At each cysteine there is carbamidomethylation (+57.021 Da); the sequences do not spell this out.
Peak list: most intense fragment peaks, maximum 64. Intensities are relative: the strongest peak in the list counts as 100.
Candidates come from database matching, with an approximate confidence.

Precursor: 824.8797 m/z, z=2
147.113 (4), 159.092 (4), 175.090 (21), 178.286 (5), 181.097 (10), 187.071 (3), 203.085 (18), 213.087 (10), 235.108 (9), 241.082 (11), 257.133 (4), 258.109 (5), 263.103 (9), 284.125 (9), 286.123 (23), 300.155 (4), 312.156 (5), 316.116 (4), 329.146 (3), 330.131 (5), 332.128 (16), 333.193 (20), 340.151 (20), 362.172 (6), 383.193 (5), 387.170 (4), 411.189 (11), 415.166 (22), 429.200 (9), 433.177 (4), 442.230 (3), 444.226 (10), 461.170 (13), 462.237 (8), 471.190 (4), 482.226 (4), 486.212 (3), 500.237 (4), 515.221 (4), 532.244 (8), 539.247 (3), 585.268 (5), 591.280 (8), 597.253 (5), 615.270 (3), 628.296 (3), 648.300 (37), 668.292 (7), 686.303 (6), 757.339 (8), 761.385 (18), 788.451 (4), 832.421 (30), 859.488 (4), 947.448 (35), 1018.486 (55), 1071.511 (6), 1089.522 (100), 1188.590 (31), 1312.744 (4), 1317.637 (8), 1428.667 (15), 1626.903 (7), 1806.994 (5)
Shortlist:
  MAT[+27.9949]EVAADALGEEWK | probable, 90%
Modifications: formylation on T3
Chemical formula: C71H109N17O26S
Mass error: -0.1 ppm
Backbone bonds with an ion: 13 of 14
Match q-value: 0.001
From protein: Small ribosomal subunit protein eS6 (Rps6, P62754)
Location: 32-46
Species: Mus musculus
Neutral mass: 1647.745 Da
Fragment assignments: [(1089.522, "y10"), (1018.486, "y9"), (648.300, "y5"), (947.448, "y8"), (1188.590, "y11"), (832.421, "y7"), (175.090, "a2"), (333.193, "y2"), (761.385, "y6"), (203.085, "b2"), (332.128, "b3"), (1428.667, "y13-H2O"), (461.170, "b4"), (444.226, "y3-H2O"), (429.200, "internal AT[+27.9949]EV"), (462.237, "y3"), (1317.637, "y12"), (591.280, "y4"), (1071.511, "y10-H2O"), (258.109, "internal AAD"), (330.131, "internal AT[+27.9949]E"), (316.116, "internal GEE"), (147.113, "y1"), (159.092, "immonium W"), (300.155, "internal EVA"), (433.177, "a4"), (329.146, "internal AADA"), (187.071, "internal AD")]

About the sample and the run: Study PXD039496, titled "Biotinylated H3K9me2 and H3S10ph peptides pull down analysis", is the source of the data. The sample was sourced from Mus musculus. Sample details: strain: EGFP-SSC cell line; material: spermatogonial stem cell lysate; treatment: H3K9me2 peptide bait; time: 48 h differentiation co-culture; extract: biotin-streptavidin peptide pull-down, on-bead digest. Enzyme: trypsin. Recorded on Orbitrap Fusion Lumos. Multiply charged fragments may be listed at their singly charged m/z, since the data were charge-deconvoluted.